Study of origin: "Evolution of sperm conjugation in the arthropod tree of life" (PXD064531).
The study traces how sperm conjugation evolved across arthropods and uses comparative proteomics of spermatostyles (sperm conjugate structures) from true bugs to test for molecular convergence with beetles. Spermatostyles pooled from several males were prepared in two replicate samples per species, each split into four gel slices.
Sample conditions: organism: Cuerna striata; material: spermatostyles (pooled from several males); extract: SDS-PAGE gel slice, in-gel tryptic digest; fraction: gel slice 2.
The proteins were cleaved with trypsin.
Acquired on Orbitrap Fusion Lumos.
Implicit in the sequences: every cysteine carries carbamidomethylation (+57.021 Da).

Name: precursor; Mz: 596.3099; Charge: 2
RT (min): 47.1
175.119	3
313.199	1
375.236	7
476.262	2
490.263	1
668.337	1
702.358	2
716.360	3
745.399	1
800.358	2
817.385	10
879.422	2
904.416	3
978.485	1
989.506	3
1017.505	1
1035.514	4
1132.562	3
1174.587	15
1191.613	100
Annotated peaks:
175.119,y1
375.236,y3
490.263,y4
716.360,y6
879.422,y7
978.485,y8
1035.514,y9
313.199,b3
476.262,b4
702.358,b6
817.385,b7
904.416,b8
1017.505,b9
800.358,b7-17
989.506,a9
1191.613,parent
Candidate sequences:
  RGVYPEDSLR | 0.99
PTMs: none
Chemical formula: C51H82N16O17
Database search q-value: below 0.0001
Protein: MICOS complex subunit MIC60 (g.36587, A0A1B6FPY3)
Residues: 168-177